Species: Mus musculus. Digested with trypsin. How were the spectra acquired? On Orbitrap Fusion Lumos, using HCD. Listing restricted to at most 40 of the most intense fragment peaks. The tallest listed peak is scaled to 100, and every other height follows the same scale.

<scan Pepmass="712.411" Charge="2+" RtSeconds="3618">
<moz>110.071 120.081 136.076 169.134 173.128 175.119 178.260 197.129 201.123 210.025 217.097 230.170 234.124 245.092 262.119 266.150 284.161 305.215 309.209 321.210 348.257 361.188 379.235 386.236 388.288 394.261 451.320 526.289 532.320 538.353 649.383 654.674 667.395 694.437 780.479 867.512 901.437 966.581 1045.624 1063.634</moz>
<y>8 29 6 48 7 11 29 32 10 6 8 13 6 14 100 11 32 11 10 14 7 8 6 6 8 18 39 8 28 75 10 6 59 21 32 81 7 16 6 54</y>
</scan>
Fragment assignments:
mz,ion
451.320,y1 +K(+304.21)
538.353,y2 +S
667.395,y3 +E
780.479,y4 +L
867.512,y5 +S
966.581,y6 +V
1063.634,y7 +P
532.320,y7 2+
262.119,b2 +FN
361.188,b3 +V
649.383,y3-H2O
1045.624,y7-H2O
245.092,b2-NH3
234.124,a2
169.134,int VP-CO
173.128,int SL-CO
197.129,int VP
201.123,int SL
266.150,int PVS-H2O
284.161,int PVS
526.289,int PVSLE
120.081,Imm-F
305.215,whole tag
Candidate peptides:
1. FNVPVSLESK(+304.21) | 0.99
Modifications: a TMTpro tag on K10
Formula: C59[13C]7H107N13[15N]2O19
Protein match: SAP domain-containing ribonucleoprotein (Sarnp, Q9D1J3)
Neutral mass: 1422.807 Da
Residues whose order the peaks leave open: F1-N2